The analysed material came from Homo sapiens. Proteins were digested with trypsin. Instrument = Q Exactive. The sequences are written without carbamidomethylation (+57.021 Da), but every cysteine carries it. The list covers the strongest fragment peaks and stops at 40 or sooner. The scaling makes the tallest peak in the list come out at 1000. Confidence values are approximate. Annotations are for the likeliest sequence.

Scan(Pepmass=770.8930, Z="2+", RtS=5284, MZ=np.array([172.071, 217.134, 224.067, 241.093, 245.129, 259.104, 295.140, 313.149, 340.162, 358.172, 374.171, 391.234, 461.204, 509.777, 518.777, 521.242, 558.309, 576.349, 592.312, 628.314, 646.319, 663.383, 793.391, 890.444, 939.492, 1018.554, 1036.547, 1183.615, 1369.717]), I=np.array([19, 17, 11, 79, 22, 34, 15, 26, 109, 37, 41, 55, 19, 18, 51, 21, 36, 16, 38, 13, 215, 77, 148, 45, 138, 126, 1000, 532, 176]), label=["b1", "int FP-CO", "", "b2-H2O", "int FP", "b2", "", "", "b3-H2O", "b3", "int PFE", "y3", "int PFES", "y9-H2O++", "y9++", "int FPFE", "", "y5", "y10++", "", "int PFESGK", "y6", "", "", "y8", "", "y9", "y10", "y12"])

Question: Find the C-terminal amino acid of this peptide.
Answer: Lysine (K)

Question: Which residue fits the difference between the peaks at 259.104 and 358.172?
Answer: Taking the difference yields 99.068, in agreement with valine (V), residue mass 99.068.

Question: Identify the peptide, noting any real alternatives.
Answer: [+43.0058]-QSVFPFESGKPFK
Match probability: 85%
Also possible: none of these (15%)

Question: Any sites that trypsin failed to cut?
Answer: Zero.

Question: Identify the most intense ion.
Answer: The ion y9 gives the peak at m/z 1036.547; it corresponds to the last 9 residues (PFESGKPFK), charge 1+.

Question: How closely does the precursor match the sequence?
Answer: The calculated value is m/z 770.8934, and the resulting error is -0.5 ppm.